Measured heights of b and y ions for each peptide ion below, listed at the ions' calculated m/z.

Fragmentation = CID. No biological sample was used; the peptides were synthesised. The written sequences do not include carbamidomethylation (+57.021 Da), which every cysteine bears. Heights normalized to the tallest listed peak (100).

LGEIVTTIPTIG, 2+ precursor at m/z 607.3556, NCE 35
171.113 1 b2
189.123 2 y2
290.171 1 y3
300.155 3 b3
387.224 100 y4
413.239 5 b4
500.308 18 y5
512.308 45 b5
601.356 1 y6
613.356 2 b6
702.403 54 y7
714.403 15 b7
801.472 5 y8
827.487 90 b8
914.556 1 y9
924.540 2 b9
1025.588 9 b10
1043.598 1 y10
1100.620 1 y11

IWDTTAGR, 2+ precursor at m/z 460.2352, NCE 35
175.119 1 y1
232.140 2 y2
300.171 42 b2
303.178 5 y3
403.693 3 y7²⁺
404.225 7 y4
415.198 9 b3
505.273 12 y5
516.245 3 b4
617.293 1 b5
620.300 100 y6
688.330 1 b6
745.352 1 b7
806.379 9 y7

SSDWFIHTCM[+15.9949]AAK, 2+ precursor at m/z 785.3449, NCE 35
289.187 4 y3
290.098 4 b3
349.154 1 y6²⁺
417.683 2 y7²⁺
436.222 3 y4
437.198 2 b7²⁺
474.225 3 y8²⁺
476.178 10 b4
547.760 6 y9²⁺
567.737 2 b9²⁺
596.253 16 y5
623.246 30 b5
640.799 60 y10²⁺
641.255 60 b10²⁺
676.774 5 b11²⁺
697.301 42 y6
698.313 25 y11²⁺
712.292 4 b12²⁺
736.330 21 b6
741.829 5 y12²⁺
834.360 100 y7
873.389 26 b7
947.444 54 y8
974.437 14 b8
1094.512 33 y9
1134.467 6 b9
1280.591 2 y10
1281.503 4 b10
1352.540 7 b11
1395.618 2 y11
1423.577 17 b12
1482.650 1 y12

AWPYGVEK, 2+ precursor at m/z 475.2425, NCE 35
147.113 1 y1
258.124 45 b2
276.155 1 y2
298.158 1 y5²⁺
346.684 11 y6²⁺
355.176 1 b3
375.224 1 y3
432.245 1 y4
439.724 1 y7²⁺
518.240 1 b4
575.261 1 b5
595.309 1 y5
674.330 1 b6
692.361 100 y6
803.372 1 b7
878.441 1 y7

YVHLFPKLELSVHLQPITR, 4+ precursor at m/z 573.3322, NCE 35
175.119 2 y1
195.129 1 y3²⁺
257.145 1 b4²⁺
263.139 4 b2
276.167 1 y2
321.863 1 y8³⁺
333.532 1 b8³⁺
350.873 1 y9³⁺
364.227 1 y6²⁺
376.546 1 b9³⁺
379.205 1 b6²⁺
389.251 2 y3
400.198 12 b3
414.241 1 b10³⁺
431.582 1 y11³⁺
443.252 3 b11³⁺
443.253 3 b7²⁺
469.277 9 y12³⁺
476.275 2 b12³⁺
486.303 39 y4
499.795 5 b8²⁺
511.975 4 y13³⁺
513.282 7 b4
521.961 12 b13³⁺
525.806 12 y9²⁺
544.326 20 y14³⁺
559.656 9 b14³⁺
564.316 48 b9²⁺
582.348 10 y10²⁺
593.349 27 y15³⁺
602.342 18 b15³⁺
614.362 10 y5
620.858 2 b10²⁺
631.044 39 y16³⁺
634.693 1 b16³⁺
646.870 9 y11²⁺
660.350 12 b5
664.374 3 b11²⁺
672.387 2 b17³⁺
676.730 100 y17³⁺
703.412 11 y12²⁺
706.070 3 b18³⁺
709.753 4 y18³⁺
727.446 7 y6
757.403 4 b6
767.459 10 y13²⁺
782.438 10 b13²⁺
815.986 4 y14²⁺
838.980 3 b14²⁺
864.505 4 y7
885.498 5 b7
903.009 2 b15²⁺
946.062 2 y16²⁺
951.535 1 b16²⁺
963.573 1 y8
998.582 2 b8
1014.591 1 y17²⁺
1050.605 1 y9
1127.625 1 b9
1292.732 1 y11

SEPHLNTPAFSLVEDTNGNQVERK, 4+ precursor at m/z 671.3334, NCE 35
217.082 2 b2
226.100 1 b4²⁺
266.166 1 y4²⁺
303.214 1 y2
314.135 1 b3
315.502 1 y8³⁺
330.195 1 y5²⁺
349.184 1 y9³⁺
387.217 1 y6²⁺
390.188 2 b7²⁺
415.728 1 y7²⁺
430.541 2 y11³⁺
432.257 1 y3
438.714 3 b8²⁺
451.194 1 b4
463.564 1 y12³⁺
472.749 1 y8²⁺
474.233 5 b9²⁺
501.258 10 y13³⁺
523.273 6 y9²⁺
530.269 2 y14³⁺
547.767 12 b10²⁺
564.278 2 b5
579.292 11 y15³⁺
580.786 11 y10²⁺
591.283 10 b11²⁺
635.322 39 y17³⁺
645.308 43 y11²⁺
647.825 21 b12²⁺
659.383 3 y5
678.321 1 b6
694.842 100 y12²⁺
697.359 10 b13²⁺
744.713 1 y20³⁺
751.384 26 y13²⁺
761.880 4 b14²⁺
773.426 1 y6
779.368 10 b7
790.400 1 y21³⁺
794.900 43 y14²⁺
819.394 3 b15²⁺
830.448 1 y7
865.765 1 y23³⁺
868.434 28 y15²⁺
869.918 7 b16²⁺
876.421 1 b8
903.953 8 y16²⁺
926.939 1 b17²⁺
944.491 1 y8
947.458 8 b9
955.450 1 b18²⁺
1003.003 1 y18²⁺
1012.471 1 b19²⁺
1045.538 1 y9
1060.024 1 y19²⁺
1076.501 1 b20²⁺
1094.526 2 b10
1116.566 1 y20²⁺
1126.035 1 b21²⁺
1160.565 1 y10
1181.559 1 b11
1190.556 1 b22²⁺
1233.622 1 y22²⁺
1294.643 1 b12
1522.754 1 b14

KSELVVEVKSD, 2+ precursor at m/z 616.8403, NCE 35
216.134 4 b2
221.077 10 y2
279.168 1 b5²⁺
345.177 4 b3
349.172 26 y3
388.213 1 y7²⁺
393.224 1 b7²⁺
442.758 2 b8²⁺
448.240 35 y4
458.261 9 b4
506.806 12 b9²⁺
509.277 2 y9²⁺
550.322 53 b10²⁺
552.793 3 y10²⁺
557.329 40 b5
577.283 22 y5
656.398 31 b6
676.351 44 y6
775.420 21 y7
785.440 54 b7
884.509 100 b8
888.504 10 y8
1012.604 33 b9
1017.546 10 y9
1099.636 1 b10
1104.578 37 y10

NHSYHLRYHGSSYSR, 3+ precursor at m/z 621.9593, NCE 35
175.119 1 y1
213.111 1 y3²⁺
251.606 3 b4²⁺
252.109 12 b2
262.151 1 y2
300.143 1 y5²⁺
320.135 1 b5²⁺
339.141 2 b3
397.183 2 y7²⁺
425.214 1 y3
454.728 1 b7²⁺
478.715 3 y8²⁺
502.204 1 b4
512.246 2 y4
536.260 3 b8²⁺
556.765 5 y9²⁺
599.278 8 y5
604.789 51 b9²⁺
613.307 40 y10²⁺
633.300 1 b10²⁺
639.263 2 b5
656.300 9 y6
676.816 1 b11²⁺
681.837 14 y11²⁺
720.332 1 b12²⁺
752.347 2 b6
763.368 43 y12²⁺
793.359 3 y7
801.863 1 b13²⁺
806.884 100 y13²⁺
845.379 2 b14²⁺
875.414 1 y14²⁺
908.449 1 b7
956.422 2 y8
1071.512 1 b8
1112.523 1 y9
1208.571 1 b9

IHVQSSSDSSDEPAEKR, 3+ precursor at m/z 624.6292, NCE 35
175.119 1 y1
175.613 1 b3²⁺
216.632 1 y3²⁺
251.150 25 b2
252.150 3 y4²⁺
283.158 1 b5²⁺
300.677 7 y5²⁺
303.214 12 y2
350.219 12 b3
365.198 3 y6²⁺
370.190 1 b7²⁺
422.712 2 y7²⁺
427.704 2 b8²⁺
432.257 2 y3
466.228 2 y8²⁺
471.220 3 b9²⁺
478.277 4 b4
503.294 2 y4
509.744 8 y9²⁺
565.309 2 b5
572.249 2 b11²⁺
600.346 20 y5
610.773 3 y11²⁺
652.341 1 b6
654.289 3 y12²⁺
685.297 1 b13²⁺
697.805 10 y13²⁺
720.815 2 b14²⁺
729.389 8 y6
739.373 1 b7
761.834 14 y14²⁺
785.337 4 b15²⁺
811.369 100 y15²⁺
844.416 4 y7
849.384 1 b16²⁺
854.400 5 b8
879.898 1 y16²⁺
931.448 1 y8
941.432 1 b9
1018.480 3 y9
1028.464 1 b10
1133.507 1 y10
1143.491 4 b11
1220.539 1 y11
1272.534 3 b12
1307.571 1 y12
1394.603 1 y13

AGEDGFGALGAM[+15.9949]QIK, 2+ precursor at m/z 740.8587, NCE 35
258.108 1 b3
260.197 2 y2
373.135 10 b4
388.255 4 y3
424.239 1 y8²⁺
430.157 4 b5
452.750 1 y9²⁺
526.284 1 y10²⁺
535.291 15 y4
554.795 1 y11²⁺
577.225 14 b6
606.328 15 y5
612.308 4 y12²⁺
634.247 4 b7
663.349 100 y6
676.829 7 y13²⁺
705.284 19 b8
705.340 19 y14²⁺
776.433 57 y7
818.368 34 b9
847.471 20 y8
875.389 5 b10
904.492 80 y9
946.427 6 b11
1051.560 13 y10
1093.462 5 b12
1108.582 26 y11
1221.521 5 b13
1223.609 5 y12
1334.604 20 b14
1352.651 1 y13